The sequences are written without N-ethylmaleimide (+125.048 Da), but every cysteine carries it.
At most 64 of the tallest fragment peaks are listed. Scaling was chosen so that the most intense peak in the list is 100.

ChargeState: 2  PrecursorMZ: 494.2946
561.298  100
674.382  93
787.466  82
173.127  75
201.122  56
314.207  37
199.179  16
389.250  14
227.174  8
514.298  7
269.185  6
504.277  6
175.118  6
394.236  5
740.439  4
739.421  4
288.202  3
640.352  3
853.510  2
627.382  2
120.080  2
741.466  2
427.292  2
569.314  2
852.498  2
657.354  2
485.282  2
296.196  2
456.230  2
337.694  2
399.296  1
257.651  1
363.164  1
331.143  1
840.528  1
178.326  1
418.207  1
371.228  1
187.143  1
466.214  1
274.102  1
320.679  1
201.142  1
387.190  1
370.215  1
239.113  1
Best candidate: SLLLGDTIR (0.99)
Modifications: none; Calculated mass: 986.5760 Da; Precursor mass error: -1.4 ppm; Matched intensity: 90%
Fragment annotation:
m/z 173.127: a2
m/z 175.118: y1
m/z 199.179: internal-LL-CO
m/z 201.122: b2
m/z 227.174: internal-LL
m/z 274.102: internal-GDT
m/z 288.202: y2
m/z 296.196: b3-H2O
m/z 314.207: b3
m/z 337.694: y6^2
m/z 389.250: y3
m/z 394.236: y7^2
m/z 399.296: a4
m/z 427.292: b4
m/z 504.277: y4
m/z 561.298: y5
m/z 657.354: y6-NH3
m/z 674.382: y6
m/z 787.466: y7

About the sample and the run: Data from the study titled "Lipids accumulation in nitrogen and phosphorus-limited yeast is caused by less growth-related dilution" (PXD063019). Species in the dataset: Yarrowia lipolytica and Rhodotorula toruloides. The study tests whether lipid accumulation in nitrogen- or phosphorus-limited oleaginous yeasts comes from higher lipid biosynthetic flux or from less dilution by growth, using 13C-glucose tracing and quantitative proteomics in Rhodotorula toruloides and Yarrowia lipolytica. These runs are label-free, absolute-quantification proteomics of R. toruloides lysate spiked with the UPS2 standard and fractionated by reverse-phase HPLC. Recorded for this sample: strain: IFO0880; material: cells; method: label-free data-dependent acquisition, Orbitrap Fusion Lumos. The enzyme used for digestion was trypsin. Fragmentation was carried out by HCD.